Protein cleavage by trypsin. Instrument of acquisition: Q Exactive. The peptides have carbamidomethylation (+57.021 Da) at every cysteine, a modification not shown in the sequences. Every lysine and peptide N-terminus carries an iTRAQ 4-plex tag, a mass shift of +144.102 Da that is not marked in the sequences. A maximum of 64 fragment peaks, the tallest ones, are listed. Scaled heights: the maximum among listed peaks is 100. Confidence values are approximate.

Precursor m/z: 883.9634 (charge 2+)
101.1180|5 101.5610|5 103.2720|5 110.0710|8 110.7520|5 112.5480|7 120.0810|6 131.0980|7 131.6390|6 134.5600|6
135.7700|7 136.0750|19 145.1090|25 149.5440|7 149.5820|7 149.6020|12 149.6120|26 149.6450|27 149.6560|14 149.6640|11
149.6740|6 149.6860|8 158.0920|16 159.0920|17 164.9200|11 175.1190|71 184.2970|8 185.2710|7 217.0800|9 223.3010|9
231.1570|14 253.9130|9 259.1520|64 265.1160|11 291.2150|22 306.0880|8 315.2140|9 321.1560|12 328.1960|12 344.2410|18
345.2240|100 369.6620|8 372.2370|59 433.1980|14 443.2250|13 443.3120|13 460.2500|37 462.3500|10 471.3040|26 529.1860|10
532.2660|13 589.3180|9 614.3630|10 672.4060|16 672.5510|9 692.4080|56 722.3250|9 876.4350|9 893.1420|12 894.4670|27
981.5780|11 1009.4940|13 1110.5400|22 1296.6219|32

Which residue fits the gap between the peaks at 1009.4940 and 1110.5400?
It works out to 101.0460, which fits threonine (T) (residue mass 101.0477).

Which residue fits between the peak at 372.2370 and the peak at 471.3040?
Spacing 99.0670 -> valine (V), residue mass 99.0684.

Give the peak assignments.
* 175.12 = y1
* 692.41 = y5
* 894.47 = y7
* 1009.49 = y8
* 1110.54 = y9
* 1296.62 = y10
* 259.15 = b1
* 372.24 = b2
* 471.30 = b3
* 158.09 = y1-NH3
* 321.16 = y2-NH3
* 231.16 = a1
* 344.24 = a2
* 443.31 = a3
* 217.08 = internal-TD
* 136.08 = Y immonium
* 159.09 = W immonium
* 145.11 = cleaved tag

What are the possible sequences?
* NLVWTDSDQLLYR, 0.99